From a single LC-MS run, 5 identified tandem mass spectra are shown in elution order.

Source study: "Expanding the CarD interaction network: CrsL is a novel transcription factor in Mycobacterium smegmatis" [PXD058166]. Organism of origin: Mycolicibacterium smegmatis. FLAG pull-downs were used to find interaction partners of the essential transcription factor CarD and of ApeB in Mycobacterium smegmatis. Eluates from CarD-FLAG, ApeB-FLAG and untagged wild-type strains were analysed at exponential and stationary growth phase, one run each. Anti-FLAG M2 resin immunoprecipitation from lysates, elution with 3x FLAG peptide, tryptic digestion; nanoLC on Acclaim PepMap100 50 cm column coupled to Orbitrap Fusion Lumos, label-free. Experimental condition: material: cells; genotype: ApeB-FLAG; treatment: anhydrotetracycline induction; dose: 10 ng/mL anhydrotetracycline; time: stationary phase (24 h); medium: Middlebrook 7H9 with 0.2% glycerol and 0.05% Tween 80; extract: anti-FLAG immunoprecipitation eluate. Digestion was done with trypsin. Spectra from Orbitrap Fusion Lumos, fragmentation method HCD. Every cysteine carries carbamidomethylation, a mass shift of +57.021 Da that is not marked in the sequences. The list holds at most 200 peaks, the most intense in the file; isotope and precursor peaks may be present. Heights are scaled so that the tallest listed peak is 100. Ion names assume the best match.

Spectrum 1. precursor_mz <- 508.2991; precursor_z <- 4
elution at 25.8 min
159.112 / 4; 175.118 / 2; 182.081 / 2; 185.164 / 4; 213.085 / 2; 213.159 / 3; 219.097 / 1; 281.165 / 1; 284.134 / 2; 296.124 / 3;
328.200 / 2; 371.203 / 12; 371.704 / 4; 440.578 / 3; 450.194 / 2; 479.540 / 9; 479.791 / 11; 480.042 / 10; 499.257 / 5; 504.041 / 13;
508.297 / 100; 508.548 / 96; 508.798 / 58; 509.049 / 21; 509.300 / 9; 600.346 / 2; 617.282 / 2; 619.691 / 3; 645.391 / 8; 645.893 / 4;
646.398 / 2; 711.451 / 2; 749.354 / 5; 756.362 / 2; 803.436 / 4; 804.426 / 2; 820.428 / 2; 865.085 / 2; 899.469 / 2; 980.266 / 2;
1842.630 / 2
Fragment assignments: y1 at 175.118, y7 at 711.451, y12²⁺ at 645.391, y17⁴⁺ at 479.540, b3 at 371.203, b11³⁺ at 440.578, b16³⁺ at 600.346, y3-NH3 at 328.200, p-NH3⁴⁺ at 504.041, p⁴⁺ at 508.297, y17⁴⁺ M+1 at 479.791, y17⁴⁺ M+2 at 480.042, p⁴⁺ M+1 at 508.548, p⁴⁺ M+2 at 508.798, p⁴⁺ M+3 at 509.049, y12²⁺ M+1 at 645.893, y12²⁺ M+2 at 646.398
Candidate: DRVRVDIHTARPGIVIGR - probable, 90%

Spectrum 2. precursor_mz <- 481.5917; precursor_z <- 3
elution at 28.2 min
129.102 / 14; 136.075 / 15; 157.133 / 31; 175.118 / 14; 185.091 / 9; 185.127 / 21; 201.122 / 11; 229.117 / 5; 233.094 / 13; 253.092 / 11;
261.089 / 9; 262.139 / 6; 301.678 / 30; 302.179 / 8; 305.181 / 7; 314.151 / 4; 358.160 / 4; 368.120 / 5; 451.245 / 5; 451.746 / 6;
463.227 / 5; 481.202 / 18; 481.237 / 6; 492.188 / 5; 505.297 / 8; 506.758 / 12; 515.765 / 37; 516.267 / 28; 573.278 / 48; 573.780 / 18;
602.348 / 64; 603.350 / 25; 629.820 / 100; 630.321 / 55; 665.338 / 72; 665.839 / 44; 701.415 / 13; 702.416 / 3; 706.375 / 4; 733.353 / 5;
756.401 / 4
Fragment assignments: y1 at 175.118, y7²⁺ at 451.245, y8²⁺ at 515.765, y9²⁺ at 573.278, y10²⁺ at 629.820, y11²⁺ at 665.338, b2 at 185.127, y6-NH3 at 756.401, y8-H2O²⁺ at 506.758, a2 at 157.133, internal LD-CO at 201.122, internal LD at 229.117, internal LDE at 358.160, y8²⁺ M+1 at 516.267, y9²⁺ M+1 at 573.780, y10²⁺ M+1 at 630.321, y11²⁺ M+1 at 665.839
Candidate: LALDEQAEELRR - confident, 99%
Looks chimeric with: EMVPSLGTK (2+), giving b2 at 261.089, y3 at 305.181, y5 at 505.297, y6 at 602.348, y7 at 701.415

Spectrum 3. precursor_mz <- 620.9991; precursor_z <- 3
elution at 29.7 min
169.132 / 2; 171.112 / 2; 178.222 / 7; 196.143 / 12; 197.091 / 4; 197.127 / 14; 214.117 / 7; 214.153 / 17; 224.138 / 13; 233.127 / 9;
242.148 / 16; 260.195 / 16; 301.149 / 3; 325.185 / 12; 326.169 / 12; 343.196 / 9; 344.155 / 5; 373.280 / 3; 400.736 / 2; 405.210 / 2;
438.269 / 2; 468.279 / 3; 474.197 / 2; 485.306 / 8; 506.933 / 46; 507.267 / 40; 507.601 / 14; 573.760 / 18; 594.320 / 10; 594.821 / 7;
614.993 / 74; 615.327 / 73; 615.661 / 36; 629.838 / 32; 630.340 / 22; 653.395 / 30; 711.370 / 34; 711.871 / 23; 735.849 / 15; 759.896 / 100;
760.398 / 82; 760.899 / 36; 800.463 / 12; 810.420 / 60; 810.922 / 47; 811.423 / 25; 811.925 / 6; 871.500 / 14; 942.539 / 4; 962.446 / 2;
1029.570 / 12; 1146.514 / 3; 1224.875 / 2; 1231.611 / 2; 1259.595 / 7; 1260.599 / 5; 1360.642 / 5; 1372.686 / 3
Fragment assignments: y2 at 260.195, y3 at 373.280, y10²⁺ at 594.320, y11²⁺ at 629.838, y12²⁺ at 711.370, y13²⁺ at 759.896, y13³⁺ at 506.933, y14²⁺ at 810.420, b2 at 242.148, b3 at 343.196, b2-H2O at 224.138, b3-H2O at 325.185, b3-NH3 at 326.169, b13-H2O²⁺ at 735.849, a2 at 214.153, p-H2O³⁺ at 614.993, y13³⁺ M+1 at 507.267, y13³⁺ M+2 at 507.601, y10²⁺ M+1 at 594.821, p-H2O³⁺ M+1 at 615.327, p-H2O³⁺ M+2 at 615.661, y11²⁺ M+1 at 630.340, y12²⁺ M+1 at 711.871, y13²⁺ M+1 at 760.398, y13²⁺ M+2 at 760.899, y14²⁺ M+1 at 810.922, y14²⁺ M+2 at 811.423, y14²⁺ M+3 at 811.925
Candidate: QLTPYASREQENALLK - probable, 90%

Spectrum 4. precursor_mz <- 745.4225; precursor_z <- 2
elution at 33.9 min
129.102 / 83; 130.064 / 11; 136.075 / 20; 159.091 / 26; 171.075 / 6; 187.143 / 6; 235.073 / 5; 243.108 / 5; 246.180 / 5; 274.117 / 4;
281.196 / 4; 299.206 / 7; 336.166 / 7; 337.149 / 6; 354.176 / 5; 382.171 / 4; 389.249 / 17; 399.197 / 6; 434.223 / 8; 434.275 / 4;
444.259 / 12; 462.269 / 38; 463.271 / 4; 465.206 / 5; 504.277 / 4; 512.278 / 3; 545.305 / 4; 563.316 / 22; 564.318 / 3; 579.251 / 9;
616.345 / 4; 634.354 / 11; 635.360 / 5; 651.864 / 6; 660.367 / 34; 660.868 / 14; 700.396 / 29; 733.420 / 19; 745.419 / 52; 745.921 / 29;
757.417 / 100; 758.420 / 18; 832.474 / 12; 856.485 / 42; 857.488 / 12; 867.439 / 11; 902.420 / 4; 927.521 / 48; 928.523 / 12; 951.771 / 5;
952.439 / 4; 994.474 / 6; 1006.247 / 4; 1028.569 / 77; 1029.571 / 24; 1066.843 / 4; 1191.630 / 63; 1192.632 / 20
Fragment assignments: y3 at 389.249, y4 at 504.277, y6 at 700.396, y7 at 757.417, y8 at 856.485, y9 at 927.521, y10 at 1028.569, y11 at 1191.630, y12²⁺ at 660.367, b3 at 299.206, b4 at 462.269, b5 at 563.316, b6 at 634.354, b7 at 733.420, b3-H2O at 281.196, b5-H2O at 545.305, b6-H2O at 616.345, a4 at 434.275, p²⁺ at 745.419, Imm-Y at 136.075, b4 M+1 at 463.271, b5 M+1 at 564.318, b6 M+1 at 635.360, y12²⁺ M+1 at 660.868, p²⁺ M+1 at 745.921, y7 M+1 at 758.420, y8 M+1 at 857.488, y9 M+1 at 928.523, y10 M+1 at 1029.571, y11 M+1 at 1192.632
Candidate: GLKYTAVGPVDITR - confident, 99%

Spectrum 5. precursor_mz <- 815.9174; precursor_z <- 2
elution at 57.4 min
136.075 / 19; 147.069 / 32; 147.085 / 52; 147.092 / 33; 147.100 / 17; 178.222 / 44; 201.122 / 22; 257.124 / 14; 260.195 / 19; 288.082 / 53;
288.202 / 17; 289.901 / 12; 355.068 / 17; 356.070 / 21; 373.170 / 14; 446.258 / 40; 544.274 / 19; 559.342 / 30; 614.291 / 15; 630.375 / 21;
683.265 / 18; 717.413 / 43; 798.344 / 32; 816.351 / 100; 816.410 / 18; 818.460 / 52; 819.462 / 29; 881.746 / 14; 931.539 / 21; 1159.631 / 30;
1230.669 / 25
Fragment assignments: y2 at 260.195, y4 at 446.258, y5 at 559.342, y6 at 630.375, y7 at 717.413, y8 at 818.460, y9 at 931.539, y11 at 1159.631, y12 at 1230.669, b3 at 288.082, b7-NH3 at 683.265, y8 M+1 at 819.462
Candidate: GDDIANNLTSAIGELK - confident, 99%